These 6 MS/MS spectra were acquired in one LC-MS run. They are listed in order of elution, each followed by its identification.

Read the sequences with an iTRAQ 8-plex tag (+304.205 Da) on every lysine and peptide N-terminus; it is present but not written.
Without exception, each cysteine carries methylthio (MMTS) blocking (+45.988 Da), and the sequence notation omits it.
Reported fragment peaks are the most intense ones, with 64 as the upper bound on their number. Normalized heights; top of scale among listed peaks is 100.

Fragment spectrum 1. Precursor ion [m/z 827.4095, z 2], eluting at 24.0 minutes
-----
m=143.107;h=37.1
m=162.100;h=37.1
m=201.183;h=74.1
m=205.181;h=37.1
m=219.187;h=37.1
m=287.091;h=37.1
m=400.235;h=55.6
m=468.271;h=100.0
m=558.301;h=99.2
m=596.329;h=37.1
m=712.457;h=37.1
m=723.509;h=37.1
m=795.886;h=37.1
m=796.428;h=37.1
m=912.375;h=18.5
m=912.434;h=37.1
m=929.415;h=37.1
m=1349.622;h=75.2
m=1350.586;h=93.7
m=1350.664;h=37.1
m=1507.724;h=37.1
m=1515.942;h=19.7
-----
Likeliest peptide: YQEQGGEASPQR (probable, 90%)
Chemical formula: C62[13C]7H108N21[15N]O25
Precursor error: -1.0 ppm
Cleavages seen: 4 of 11
Source protein: Drebrin-like protein (DBNL, Q9UJU6)
Peak labels:
-----
m=143.107;h=37.1 (?)
m=162.100;h=37.1 (?)
m=201.183;h=74.1 (?)
m=205.181;h=37.1 (?)
m=219.187;h=37.1 (?)
m=287.091;h=37.1 (?)
m=400.235;h=55.6 (y3)
m=468.271;h=100.0 (b1)
m=558.301;h=99.2 (y5)
m=596.329;h=37.1 (b2)
m=712.457;h=37.1 (?)
m=723.509;h=37.1 (?)
m=795.886;h=37.1 (?)
m=796.428;h=37.1 (?)
m=912.375;h=18.5 (?)
m=912.434;h=37.1 (y9-NH3)
m=929.415;h=37.1 (?)
m=1349.622;h=75.2 (?)
m=1350.586;h=93.7 (?)
m=1350.664;h=37.1 (?)
m=1507.724;h=37.1 (?)
m=1515.942;h=19.7 (?)
-----

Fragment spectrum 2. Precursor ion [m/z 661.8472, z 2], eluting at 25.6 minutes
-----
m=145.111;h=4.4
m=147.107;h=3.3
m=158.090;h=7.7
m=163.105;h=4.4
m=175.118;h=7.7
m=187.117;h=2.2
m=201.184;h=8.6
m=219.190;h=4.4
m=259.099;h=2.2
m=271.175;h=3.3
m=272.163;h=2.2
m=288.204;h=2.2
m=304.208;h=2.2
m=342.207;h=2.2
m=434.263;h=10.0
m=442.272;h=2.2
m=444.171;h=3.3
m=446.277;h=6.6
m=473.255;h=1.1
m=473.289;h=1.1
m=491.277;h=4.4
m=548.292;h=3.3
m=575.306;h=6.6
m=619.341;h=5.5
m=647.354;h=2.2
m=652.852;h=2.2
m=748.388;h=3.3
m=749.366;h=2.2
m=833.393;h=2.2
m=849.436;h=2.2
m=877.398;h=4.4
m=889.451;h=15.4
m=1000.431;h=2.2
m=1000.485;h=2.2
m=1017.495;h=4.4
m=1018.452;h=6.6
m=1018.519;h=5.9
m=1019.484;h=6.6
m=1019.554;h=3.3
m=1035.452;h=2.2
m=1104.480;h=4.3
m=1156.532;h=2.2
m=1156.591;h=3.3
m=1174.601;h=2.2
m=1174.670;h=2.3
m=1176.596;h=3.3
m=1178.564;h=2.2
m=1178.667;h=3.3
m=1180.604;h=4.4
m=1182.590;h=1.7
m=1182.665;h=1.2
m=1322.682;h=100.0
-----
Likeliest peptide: EGGAEESAIR (confident, 99%)
Chemical formula: C47[13C]7H91N16[15N]O21
Precursor error: +1.3 ppm
Cleavages seen: 8 of 9
Source protein: Protein transport protein Sec24C (SEC24C, P53992)
Peak labels:
-----
m=145.111;h=4.4 (?)
m=147.107;h=3.3 (?)
m=158.090;h=7.7 (y1-NH3)
m=163.105;h=4.4 (?)
m=175.118;h=7.7 (y1)
m=187.117;h=2.2 (?)
m=201.184;h=8.6 (?)
m=219.190;h=4.4 (?)
m=259.099;h=2.2 (?)
m=271.175;h=3.3 (y2-NH3)
m=272.163;h=2.2 (int SAI)
m=288.204;h=2.2 (y2)
m=304.208;h=2.2 (?)
m=342.207;h=2.2 (y3-NH3)
m=434.263;h=10.0 (b1)
m=442.272;h=2.2 (?)
m=444.171;h=3.3 (?)
m=446.277;h=6.6 (y4)
m=473.255;h=1.1 (?)
m=473.289;h=1.1 (?)
m=491.277;h=4.4 (b2)
m=548.292;h=3.3 (b3)
m=575.306;h=6.6 (y5)
m=619.341;h=5.5 (b4)
m=647.354;h=2.2 (?)
m=652.852;h=2.2 (p-H2O(2+))
m=748.388;h=3.3 (b5)
m=749.366;h=2.2 (?)
m=833.393;h=2.2 (?)
m=849.436;h=2.2 (?)
m=877.398;h=4.4 (?)
m=889.451;h=15.4 (y9)
m=1000.431;h=2.2 (?)
m=1000.485;h=2.2 (?)
m=1017.495;h=4.4 (b8-H2O)
m=1018.452;h=6.6 (?)
m=1018.519;h=5.9 (?)
m=1019.484;h=6.6 (?)
m=1019.554;h=3.3 (?)
m=1035.452;h=2.2 (?)
m=1104.480;h=4.3 (?)
m=1156.532;h=2.2 (?)
m=1156.591;h=3.3 (?)
m=1174.601;h=2.2 (?)
m=1174.670;h=2.3 (?)
m=1176.596;h=3.3 (?)
m=1178.564;h=2.2 (?)
m=1178.667;h=3.3 (?)
m=1180.604;h=4.4 (?)
m=1182.590;h=1.7 (?)
m=1182.665;h=1.2 (?)
m=1322.682;h=100.0 (?)
-----

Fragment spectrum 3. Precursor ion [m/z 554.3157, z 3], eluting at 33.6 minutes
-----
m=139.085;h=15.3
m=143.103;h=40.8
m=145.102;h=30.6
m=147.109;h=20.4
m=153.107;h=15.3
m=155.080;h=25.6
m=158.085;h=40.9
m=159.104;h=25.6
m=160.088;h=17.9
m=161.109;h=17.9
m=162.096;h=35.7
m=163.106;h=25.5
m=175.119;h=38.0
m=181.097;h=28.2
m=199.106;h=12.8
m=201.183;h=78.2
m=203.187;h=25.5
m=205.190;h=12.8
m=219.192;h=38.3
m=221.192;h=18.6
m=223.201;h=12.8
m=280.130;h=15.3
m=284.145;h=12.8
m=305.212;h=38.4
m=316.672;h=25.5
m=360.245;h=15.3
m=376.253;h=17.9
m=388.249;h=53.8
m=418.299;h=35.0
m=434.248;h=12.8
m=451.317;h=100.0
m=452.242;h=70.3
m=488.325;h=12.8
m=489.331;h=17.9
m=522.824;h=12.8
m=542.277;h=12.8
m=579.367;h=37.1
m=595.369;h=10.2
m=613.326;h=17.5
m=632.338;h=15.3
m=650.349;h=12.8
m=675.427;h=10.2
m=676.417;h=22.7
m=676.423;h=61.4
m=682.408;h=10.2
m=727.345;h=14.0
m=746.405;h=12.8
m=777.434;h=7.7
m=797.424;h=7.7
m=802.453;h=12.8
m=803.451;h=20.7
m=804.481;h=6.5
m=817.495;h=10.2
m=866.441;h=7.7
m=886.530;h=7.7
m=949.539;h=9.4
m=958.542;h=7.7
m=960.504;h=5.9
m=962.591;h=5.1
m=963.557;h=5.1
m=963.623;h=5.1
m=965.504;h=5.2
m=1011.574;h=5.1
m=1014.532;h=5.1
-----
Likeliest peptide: M(+15.99)PTFSTPGAK (probable, 90%)
Chemical formula: C60[13C]14H121N17[15N]2O21S
Precursor error: +8.2 ppm
Cleavages seen: 6 of 9
Source protein: Neuroblast differentiation-associated protein AHNAK (AHNAK, Q09666)
Peak labels:
-----
m=139.085;h=15.3 (?)
m=143.103;h=40.8 (?)
m=145.102;h=30.6 (?)
m=147.109;h=20.4 (?)
m=153.107;h=15.3 (?)
m=155.080;h=25.6 (?)
m=158.085;h=40.9 (?)
m=159.104;h=25.6 (?)
m=160.088;h=17.9 (?)
m=161.109;h=17.9 (?)
m=162.096;h=35.7 (?)
m=163.106;h=25.5 (?)
m=175.119;h=38.0 (?)
m=181.097;h=28.2 (?)
m=199.106;h=12.8 (?)
m=201.183;h=78.2 (?)
m=203.187;h=25.5 (?)
m=205.190;h=12.8 (?)
m=219.192;h=38.3 (?)
m=221.192;h=18.6 (?)
m=223.201;h=12.8 (?)
m=280.130;h=15.3 (?)
m=284.145;h=12.8 (?)
m=305.212;h=38.4 (whole tag)
m=316.672;h=25.5 (?)
m=360.245;h=15.3 (?)
m=376.253;h=17.9 (?)
m=388.249;h=53.8 (?)
m=418.299;h=35.0 (?)
m=434.248;h=12.8 (?)
m=451.317;h=100.0 (y1)
m=452.242;h=70.3 (b1)
m=488.325;h=12.8 (?)
m=489.331;h=17.9 (?)
m=522.824;h=12.8 (?)
m=542.277;h=12.8 (?)
m=579.367;h=37.1 (y3)
m=595.369;h=10.2 (?)
m=613.326;h=17.5 (?)
m=632.338;h=15.3 (b3-H2O)
m=650.349;h=12.8 (b3)
m=675.427;h=10.2 (?)
m=676.417;h=22.7 (?)
m=676.423;h=61.4 (y4)
m=682.408;h=10.2 (?)
m=727.345;h=14.0 (?)
m=746.405;h=12.8 (?)
m=777.434;h=7.7 (?)
m=797.424;h=7.7 (b4)
m=802.453;h=12.8 (?)
m=803.451;h=20.7 (?)
m=804.481;h=6.5 (?)
m=817.495;h=10.2 (?)
m=866.441;h=7.7 (b5-H2O)
m=886.530;h=7.7 (?)
m=949.539;h=9.4 (?)
m=958.542;h=7.7 (?)
m=960.504;h=5.9 (?)
m=962.591;h=5.1 (?)
m=963.557;h=5.1 (?)
m=963.623;h=5.1 (?)
m=965.504;h=5.2 (?)
m=1011.574;h=5.1 (y7)
m=1014.532;h=5.1 (?)
-----

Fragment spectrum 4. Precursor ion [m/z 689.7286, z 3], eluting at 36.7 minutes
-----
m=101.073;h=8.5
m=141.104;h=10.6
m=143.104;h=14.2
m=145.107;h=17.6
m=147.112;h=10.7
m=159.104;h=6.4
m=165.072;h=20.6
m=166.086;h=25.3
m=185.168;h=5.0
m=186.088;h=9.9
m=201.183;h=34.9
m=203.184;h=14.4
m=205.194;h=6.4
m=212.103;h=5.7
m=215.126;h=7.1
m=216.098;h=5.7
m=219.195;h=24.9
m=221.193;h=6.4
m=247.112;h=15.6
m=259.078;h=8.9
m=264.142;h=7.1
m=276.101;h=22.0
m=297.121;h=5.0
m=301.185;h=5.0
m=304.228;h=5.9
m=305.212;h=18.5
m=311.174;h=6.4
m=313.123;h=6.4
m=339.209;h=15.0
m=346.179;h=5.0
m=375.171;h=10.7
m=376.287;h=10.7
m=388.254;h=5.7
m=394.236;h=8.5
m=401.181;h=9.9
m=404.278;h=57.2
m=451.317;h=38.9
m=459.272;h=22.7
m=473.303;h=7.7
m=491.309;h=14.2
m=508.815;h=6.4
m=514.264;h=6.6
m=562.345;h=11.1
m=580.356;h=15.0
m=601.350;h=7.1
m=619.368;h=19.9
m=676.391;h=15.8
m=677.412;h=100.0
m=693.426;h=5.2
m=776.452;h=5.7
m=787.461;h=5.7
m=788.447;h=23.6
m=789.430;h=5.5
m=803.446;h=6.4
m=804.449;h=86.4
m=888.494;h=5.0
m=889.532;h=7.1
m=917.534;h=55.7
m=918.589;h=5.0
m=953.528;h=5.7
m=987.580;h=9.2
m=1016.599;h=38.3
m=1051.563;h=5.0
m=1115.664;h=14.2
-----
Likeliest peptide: VSQGQLVVM(+15.99)QPEK (confident, 99%)
Chemical formula: C76[13C]14H155N23[15N]2O27S
Precursor error: -0.8 ppm
Cleavages seen: 11 of 12
Source protein: Protein disulfide-isomerase A4 (PDIA4, P13667)
Peak labels:
-----
m=101.073;h=8.5 (?)
m=141.104;h=10.6 (?)
m=143.104;h=14.2 (?)
m=145.107;h=17.6 (?)
m=147.112;h=10.7 (?)
m=159.104;h=6.4 (?)
m=165.072;h=20.6 (?)
m=166.086;h=25.3 (?)
m=185.168;h=5.0 (?)
m=186.088;h=9.9 (int QG)
m=201.183;h=34.9 (?)
m=203.184;h=14.4 (?)
m=205.194;h=6.4 (?)
m=212.103;h=5.7 (?)
m=215.126;h=7.1 (?)
m=216.098;h=5.7 (int SQ)
m=219.195;h=24.9 (?)
m=221.193;h=6.4 (?)
m=247.112;h=15.6 (int VM(+15.99))
m=259.078;h=8.9 (?)
m=264.142;h=7.1 (?)
m=276.101;h=22.0 (int M(+15.99)Q)
m=297.121;h=5.0 (?)
m=301.185;h=5.0 (?)
m=304.228;h=5.9 (?)
m=305.212;h=18.5 (whole tag)
m=311.174;h=6.4 (?)
m=313.123;h=6.4 (?)
m=339.209;h=15.0 (y3(2+))
m=346.179;h=5.0 (int VVM(+15.99))
m=375.171;h=10.7 (int VM(+15.99)Q)
m=376.287;h=10.7 (a1)
m=388.254;h=5.7 (?)
m=394.236;h=8.5 (y4-H2O(2+))
m=401.181;h=9.9 (?)
m=404.278;h=57.2 (b1)
m=451.317;h=38.9 (y1)
m=459.272;h=22.7 (?)
m=473.303;h=7.7 (b2-H2O)
m=491.309;h=14.2 (b2)
m=508.815;h=6.4 (?)
m=514.264;h=6.6 (?)
m=562.345;h=11.1 (y2-H2O)
m=580.356;h=15.0 (y2)
m=601.350;h=7.1 (b3-H2O)
m=619.368;h=19.9 (b3)
m=676.391;h=15.8 (b4)
m=677.412;h=100.0 (y3)
m=693.426;h=5.2 (?)
m=776.452;h=5.7 (a5)
m=787.461;h=5.7 (y4-H2O)
m=788.447;h=23.6 (y4-NH3)
m=789.430;h=5.5 (?)
m=803.446;h=6.4 (?)
m=804.449;h=86.4 (b5)
m=888.494;h=5.0 (?)
m=889.532;h=7.1 (a6)
m=917.534;h=55.7 (b6)
m=918.589;h=5.0 (?)
m=953.528;h=5.7 (?)
m=987.580;h=9.2 (?)
m=1016.599;h=38.3 (b7)
m=1051.563;h=5.0 (y6)
m=1115.664;h=14.2 (b8)
-----

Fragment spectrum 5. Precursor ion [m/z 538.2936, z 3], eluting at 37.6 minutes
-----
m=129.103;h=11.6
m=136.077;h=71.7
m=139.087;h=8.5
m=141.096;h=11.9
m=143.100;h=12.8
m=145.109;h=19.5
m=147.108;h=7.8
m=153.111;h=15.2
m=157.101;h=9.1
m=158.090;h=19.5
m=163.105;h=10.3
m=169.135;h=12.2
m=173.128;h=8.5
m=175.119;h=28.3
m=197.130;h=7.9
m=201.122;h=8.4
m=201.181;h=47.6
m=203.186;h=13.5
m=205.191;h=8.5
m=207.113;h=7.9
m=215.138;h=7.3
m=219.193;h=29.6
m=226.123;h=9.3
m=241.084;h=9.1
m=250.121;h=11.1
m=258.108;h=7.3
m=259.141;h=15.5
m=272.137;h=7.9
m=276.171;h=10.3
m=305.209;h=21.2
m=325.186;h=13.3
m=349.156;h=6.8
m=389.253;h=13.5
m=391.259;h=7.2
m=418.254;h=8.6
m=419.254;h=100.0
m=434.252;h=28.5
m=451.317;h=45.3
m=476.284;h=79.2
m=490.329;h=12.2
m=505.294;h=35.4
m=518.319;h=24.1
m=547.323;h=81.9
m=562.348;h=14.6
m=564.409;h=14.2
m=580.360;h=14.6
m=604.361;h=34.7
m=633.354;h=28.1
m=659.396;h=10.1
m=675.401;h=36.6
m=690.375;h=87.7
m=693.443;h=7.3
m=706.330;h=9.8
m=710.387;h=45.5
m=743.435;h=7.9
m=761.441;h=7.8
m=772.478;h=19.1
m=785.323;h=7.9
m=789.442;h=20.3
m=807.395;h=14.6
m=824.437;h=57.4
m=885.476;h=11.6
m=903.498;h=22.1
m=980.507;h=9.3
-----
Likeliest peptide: NVDGVNYASITR (confident, 99%)
Chemical formula: C62[13C]7H113N20[15N]O23
Precursor error: +4.1 ppm
Cleavages seen: 11 of 11
Source protein: Cathepsin Z (CTSZ, Q9UBR2)
Peak labels:
-----
m=129.103;h=11.6 (?)
m=136.077;h=71.7 (Y immonium)
m=139.087;h=8.5 (?)
m=141.096;h=11.9 (?)
m=143.100;h=12.8 (?)
m=145.109;h=19.5 (?)
m=147.108;h=7.8 (?)
m=153.111;h=15.2 (?)
m=157.101;h=9.1 (?)
m=158.090;h=19.5 (y1-NH3)
m=163.105;h=10.3 (?)
m=169.135;h=12.2 (?)
m=173.128;h=8.5 (int SI-CO)
m=175.119;h=28.3 (y1)
m=197.130;h=7.9 (int IT-H2O)
m=201.122;h=8.4 (int SI)
m=201.181;h=47.6 (?)
m=203.186;h=13.5 (?)
m=205.191;h=8.5 (?)
m=207.113;h=7.9 (?)
m=215.138;h=7.3 (int IT)
m=219.193;h=29.6 (?)
m=226.123;h=9.3 (?)
m=241.084;h=9.1 (?)
m=250.121;h=11.1 (?)
m=258.108;h=7.3 (?)
m=259.141;h=15.5 (y2-NH3)
m=272.137;h=7.9 (?)
m=276.171;h=10.3 (y2)
m=305.209;h=21.2 (?)
m=325.186;h=13.3 (?)
m=349.156;h=6.8 (?)
m=389.253;h=13.5 (y3)
m=391.259;h=7.2 (a1)
m=418.254;h=8.6 (?)
m=419.254;h=100.0 (b1)
m=434.252;h=28.5 (?)
m=451.317;h=45.3 (?)
m=476.284;h=79.2 (y4)
m=490.329;h=12.2 (a2)
m=505.294;h=35.4 (?)
m=518.319;h=24.1 (b2)
m=547.323;h=81.9 (y5)
m=562.348;h=14.6 (?)
m=564.409;h=14.2 (?)
m=580.360;h=14.6 (?)
m=604.361;h=34.7 (?)
m=633.354;h=28.1 (b3)
m=659.396;h=10.1 (?)
m=675.401;h=36.6 (?)
m=690.375;h=87.7 (b4)
m=693.443;h=7.3 (?)
m=706.330;h=9.8 (?)
m=710.387;h=45.5 (y6)
m=743.435;h=7.9 (?)
m=761.441;h=7.8 (?)
m=772.478;h=19.1 (?)
m=785.323;h=7.9 (?)
m=789.442;h=20.3 (b5)
m=807.395;h=14.6 (y7-NH3)
m=824.437;h=57.4 (y7)
m=885.476;h=11.6 (b6-H2O)
m=903.498;h=22.1 (b6)
m=980.507;h=9.3 (y9)
-----

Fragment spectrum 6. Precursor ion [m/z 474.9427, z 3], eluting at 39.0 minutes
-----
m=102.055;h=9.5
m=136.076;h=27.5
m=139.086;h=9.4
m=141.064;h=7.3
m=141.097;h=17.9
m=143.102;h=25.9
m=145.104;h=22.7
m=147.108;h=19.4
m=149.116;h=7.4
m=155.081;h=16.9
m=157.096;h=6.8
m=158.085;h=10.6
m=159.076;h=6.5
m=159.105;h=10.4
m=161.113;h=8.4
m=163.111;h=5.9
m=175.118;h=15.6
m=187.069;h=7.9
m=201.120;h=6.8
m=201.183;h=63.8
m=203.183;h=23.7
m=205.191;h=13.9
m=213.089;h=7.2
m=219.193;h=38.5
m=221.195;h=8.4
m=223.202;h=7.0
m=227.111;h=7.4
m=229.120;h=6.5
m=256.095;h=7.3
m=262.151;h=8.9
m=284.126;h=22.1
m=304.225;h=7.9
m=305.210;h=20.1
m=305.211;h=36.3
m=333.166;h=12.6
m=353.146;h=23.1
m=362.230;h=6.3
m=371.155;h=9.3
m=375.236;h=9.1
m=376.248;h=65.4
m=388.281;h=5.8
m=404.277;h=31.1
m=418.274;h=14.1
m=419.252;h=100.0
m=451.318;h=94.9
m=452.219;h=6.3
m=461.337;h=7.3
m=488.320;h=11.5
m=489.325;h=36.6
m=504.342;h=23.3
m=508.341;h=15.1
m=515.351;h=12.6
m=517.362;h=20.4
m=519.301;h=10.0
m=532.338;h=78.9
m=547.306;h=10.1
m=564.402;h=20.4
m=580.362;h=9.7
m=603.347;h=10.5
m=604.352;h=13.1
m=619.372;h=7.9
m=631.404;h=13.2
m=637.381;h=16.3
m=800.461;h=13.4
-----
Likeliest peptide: AIETTDIISR (probable, 90%)
Chemical formula: C54[13C]7H107N16[15N]O21
Precursor error: +2.1 ppm
Cleavages seen: 6 of 9
Source protein: Serine/threonine-protein phosphatase PGAM5, mitochondrial (PGAM5, Q96HS1)
Peak labels:
-----
m=102.055;h=9.5 (E immonium)
m=136.076;h=27.5 (?)
m=139.086;h=9.4 (?)
m=141.064;h=7.3 (?)
m=141.097;h=17.9 (?)
m=143.102;h=25.9 (?)
m=145.104;h=22.7 (?)
m=147.108;h=19.4 (?)
m=149.116;h=7.4 (?)
m=155.081;h=16.9 (?)
m=157.096;h=6.8 (?)
m=158.085;h=10.6 (?)
m=159.076;h=6.5 (?)
m=159.105;h=10.4 (?)
m=161.113;h=8.4 (?)
m=163.111;h=5.9 (?)
m=175.118;h=15.6 (y1)
m=187.069;h=7.9 (?)
m=201.120;h=6.8 (?)
m=201.183;h=63.8 (?)
m=203.183;h=23.7 (?)
m=205.191;h=13.9 (?)
m=213.089;h=7.2 (?)
m=219.193;h=38.5 (?)
m=221.195;h=8.4 (?)
m=223.202;h=7.0 (?)
m=227.111;h=7.4 (?)
m=229.120;h=6.5 (?)
m=256.095;h=7.3 (?)
m=262.151;h=8.9 (y2)
m=284.126;h=22.1 (?)
m=304.225;h=7.9 (?)
m=305.210;h=20.1 (?)
m=305.211;h=36.3 (whole tag)
m=333.166;h=12.6 (?)
m=353.146;h=23.1 (?)
m=362.230;h=6.3 (?)
m=371.155;h=9.3 (?)
m=375.236;h=9.1 (y3)
m=376.248;h=65.4 (b1)
m=388.281;h=5.8 (?)
m=404.277;h=31.1 (?)
m=418.274;h=14.1 (?)
m=419.252;h=100.0 (?)
m=451.318;h=94.9 (?)
m=452.219;h=6.3 (?)
m=461.337;h=7.3 (a2)
m=488.320;h=11.5 (y4)
m=489.325;h=36.6 (?)
m=504.342;h=23.3 (?)
m=508.341;h=15.1 (?)
m=515.351;h=12.6 (?)
m=517.362;h=20.4 (?)
m=519.301;h=10.0 (?)
m=532.338;h=78.9 (?)
m=547.306;h=10.1 (?)
m=564.402;h=20.4 (?)
m=580.362;h=9.7 (?)
m=603.347;h=10.5 (y5)
m=604.352;h=13.1 (?)
m=619.372;h=7.9 (?)
m=631.404;h=13.2 (?)
m=637.381;h=16.3 (?)
m=800.461;h=13.4 (?)
-----

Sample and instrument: In terms of species, the sample is from Homo sapiens. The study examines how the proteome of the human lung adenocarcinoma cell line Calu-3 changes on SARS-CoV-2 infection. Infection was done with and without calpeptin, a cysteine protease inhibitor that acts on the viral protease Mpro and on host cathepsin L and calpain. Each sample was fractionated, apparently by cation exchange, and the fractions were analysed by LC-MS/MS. Recorded for this sample: strain: Calu-3; material: cells. Peptides were generated by digestion with trypsin. Source instrument: TripleTOF 5600.